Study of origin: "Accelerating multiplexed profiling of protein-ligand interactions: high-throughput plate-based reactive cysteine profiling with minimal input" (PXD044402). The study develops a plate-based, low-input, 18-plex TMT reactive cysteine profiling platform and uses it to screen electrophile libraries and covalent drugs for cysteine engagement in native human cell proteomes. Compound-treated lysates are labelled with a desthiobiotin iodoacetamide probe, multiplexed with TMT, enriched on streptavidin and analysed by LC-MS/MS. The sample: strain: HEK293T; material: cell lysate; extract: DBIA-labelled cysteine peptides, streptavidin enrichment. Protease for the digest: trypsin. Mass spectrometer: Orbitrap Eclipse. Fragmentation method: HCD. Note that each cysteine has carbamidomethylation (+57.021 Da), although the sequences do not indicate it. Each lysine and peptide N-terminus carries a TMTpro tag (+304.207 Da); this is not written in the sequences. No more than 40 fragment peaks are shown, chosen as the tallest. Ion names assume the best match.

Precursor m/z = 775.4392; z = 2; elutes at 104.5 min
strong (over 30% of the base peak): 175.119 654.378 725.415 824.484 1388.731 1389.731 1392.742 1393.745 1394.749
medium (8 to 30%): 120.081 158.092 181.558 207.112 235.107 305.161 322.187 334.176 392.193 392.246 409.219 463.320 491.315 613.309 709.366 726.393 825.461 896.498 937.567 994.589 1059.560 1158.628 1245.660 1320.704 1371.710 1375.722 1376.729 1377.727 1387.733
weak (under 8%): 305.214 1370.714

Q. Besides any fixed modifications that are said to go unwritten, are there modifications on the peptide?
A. No, nothing to report.

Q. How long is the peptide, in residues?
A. The peptide has 11 residues.

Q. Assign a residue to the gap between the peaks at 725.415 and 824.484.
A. The interval measures 99.069 and matches valine (V), residue mass 99.068.

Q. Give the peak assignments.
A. y1 = 175.119, y2 = 322.187, y3 = 409.219, y5 = 613.309, y6 = 726.393, y7 = 825.461, y8 = 896.498, y9 = 1059.560, y10 = 1158.628, b1 = 392.246, b2 = 491.315, b3 = 654.378, b4 = 725.415, b5 = 824.484, b6 = 937.567, b7 = 994.589, y1-NH3 = 158.092, y2-NH3 = 305.161, y3-NH3 = 392.193, y6-NH3 = 709.366, a2 = 463.320, internal YA-CO = 207.112, internal YA = 235.107, internal VYA = 334.176, immonium F = 120.081, cleaved tag = 305.214

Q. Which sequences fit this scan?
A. SVYAVLGFSFR (99%)

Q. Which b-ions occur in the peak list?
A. b1, b2, b3, b4, b5, b6 and b7.

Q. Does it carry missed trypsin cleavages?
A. No.

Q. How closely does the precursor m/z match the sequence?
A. m/z calculated: 775.4385. Resulting error: +0.9 ppm.